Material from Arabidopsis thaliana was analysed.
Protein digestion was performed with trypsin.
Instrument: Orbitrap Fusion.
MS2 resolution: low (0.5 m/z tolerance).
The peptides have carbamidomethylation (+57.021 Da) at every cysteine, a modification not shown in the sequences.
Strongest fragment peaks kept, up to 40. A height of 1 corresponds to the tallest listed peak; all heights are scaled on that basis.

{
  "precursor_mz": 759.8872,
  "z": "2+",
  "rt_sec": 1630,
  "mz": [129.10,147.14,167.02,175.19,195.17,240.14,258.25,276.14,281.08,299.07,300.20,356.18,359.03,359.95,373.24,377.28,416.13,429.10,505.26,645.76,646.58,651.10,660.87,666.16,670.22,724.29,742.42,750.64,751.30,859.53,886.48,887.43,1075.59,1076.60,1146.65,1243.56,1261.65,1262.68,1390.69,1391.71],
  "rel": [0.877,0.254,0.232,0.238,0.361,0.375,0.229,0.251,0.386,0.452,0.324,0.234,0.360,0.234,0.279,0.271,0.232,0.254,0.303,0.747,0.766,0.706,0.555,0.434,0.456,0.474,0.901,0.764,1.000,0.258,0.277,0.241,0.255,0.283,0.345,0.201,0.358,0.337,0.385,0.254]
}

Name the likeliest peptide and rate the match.
KEDASEIIQQTEK
Match confidence: 99%
Runners-up: none

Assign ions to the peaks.
129.10 y1-18
147.14 y1
240.14 b2-18
258.25 b2
276.14 y2
356.18 b3-17
373.24 b3
377.28 y3
416.13 a4
505.26 y4
751.30 parent-18^2
859.53 y7
886.48 b8
1075.59 y9
1146.65 y10
1243.56 b11
1261.65 y11
1262.68 y11 isotope
1390.69 y12
1391.71 y12 isotope

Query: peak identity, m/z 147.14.
The ion y1 accounts for m/z 147.14: the last residue (K), charge 1+.

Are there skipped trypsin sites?
1 found, after K1.

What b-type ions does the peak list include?
b2, b3, b8 and b11.